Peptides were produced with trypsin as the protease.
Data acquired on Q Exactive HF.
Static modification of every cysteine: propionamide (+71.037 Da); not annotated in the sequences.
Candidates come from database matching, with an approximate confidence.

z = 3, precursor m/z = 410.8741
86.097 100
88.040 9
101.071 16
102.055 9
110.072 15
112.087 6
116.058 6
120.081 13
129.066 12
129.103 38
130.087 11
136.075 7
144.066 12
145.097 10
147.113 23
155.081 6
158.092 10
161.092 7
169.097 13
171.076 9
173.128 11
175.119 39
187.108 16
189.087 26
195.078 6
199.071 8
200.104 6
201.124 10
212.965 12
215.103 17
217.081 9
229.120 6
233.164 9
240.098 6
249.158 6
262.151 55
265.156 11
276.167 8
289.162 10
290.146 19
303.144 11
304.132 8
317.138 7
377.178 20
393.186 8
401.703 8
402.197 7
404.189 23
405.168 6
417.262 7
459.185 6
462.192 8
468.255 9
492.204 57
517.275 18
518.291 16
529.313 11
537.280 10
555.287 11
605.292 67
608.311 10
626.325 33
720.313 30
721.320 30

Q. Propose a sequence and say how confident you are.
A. KGPGAGSALDDSR
Estimated probability: 0.99

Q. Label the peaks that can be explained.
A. 86.097 immonium L/I, 88.040 immonium D, 101.071 int. GA-CO, 112.087 immonium R-NH3, 129.066 int. GA, 155.081 int. GP, 158.092 y1-NH3, 169.097 b2-NH3, 175.119 y1, 201.124 int. LD-CO, 229.120 int. LD, 262.151 y2, 303.144 y5 2+, 377.178 y3, 468.255 b6, 492.204 y4, 537.280 b7-H2O, 555.287 b7, 605.292 y5, 608.311 b8-H2O, 626.325 b8